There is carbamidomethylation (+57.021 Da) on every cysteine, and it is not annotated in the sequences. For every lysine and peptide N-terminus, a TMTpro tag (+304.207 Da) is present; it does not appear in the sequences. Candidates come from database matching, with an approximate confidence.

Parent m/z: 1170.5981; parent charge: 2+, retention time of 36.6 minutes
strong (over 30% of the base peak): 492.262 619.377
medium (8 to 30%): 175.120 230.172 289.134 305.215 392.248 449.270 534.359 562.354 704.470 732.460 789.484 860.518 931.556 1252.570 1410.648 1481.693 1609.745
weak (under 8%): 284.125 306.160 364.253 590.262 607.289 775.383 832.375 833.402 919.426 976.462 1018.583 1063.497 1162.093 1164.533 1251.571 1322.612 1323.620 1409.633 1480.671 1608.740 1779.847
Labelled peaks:
175.120	y(1) +R
306.160	y(2) +M
492.262	y(4) +SV
607.289	y(5) +D
775.383	y(7) +PA
919.426	y(9) +SG
976.462	y(10) +G
1063.497	y(11) +S
1164.533	y(12) +T
1251.571	y(13) +S
1322.612	y(14) +A
1409.633	y(15) +S
1480.671	y(16) +A
1608.740	y(18) +GA
392.248	b(1) +S
449.270	b(2) +G
562.354	b(3) +L
619.377	b(4) +G
732.460	b(5) +L
789.484	b(6) +G
860.518	b(7) +A
931.556	b(8) +A
1018.583	b(9) +S
289.134	y(2)-NH3
590.262	y(5)-NH3
364.253	a(1)
534.359	a(3)
704.470	a(5)
1162.093	p-NH3^2
284.125	int(PAD)
305.215	tag ion
1252.570	y(13) M+1
1323.620	y(14) M+1
Peptide call: SGLGLGAASASTSGSGPADSVMR (very strong, 99%)
Mods: only the fixed ones; Chemical formula: C89[13C]7H163N27[15N]2O36S; Calculated mass: 2339.1712 Da; Precursor mass error: +4.5 ppm; Matched intensity: 86%; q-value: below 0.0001; Source protein: Microtubule-associated protein 6 (Map6, Q7TSJ2); Precursor neutral mass: 2339.182 Da

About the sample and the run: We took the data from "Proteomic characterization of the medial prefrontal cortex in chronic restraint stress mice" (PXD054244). Taxonomy: Mus musculus. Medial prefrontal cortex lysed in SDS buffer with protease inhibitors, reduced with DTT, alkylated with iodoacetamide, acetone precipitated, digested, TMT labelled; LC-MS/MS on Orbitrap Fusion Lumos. Experimental condition: material: medial prefrontal cortex. Enzyme used for proteolysis: trypsin. Tandem mass spectra were obtained on Orbitrap Fusion Lumos.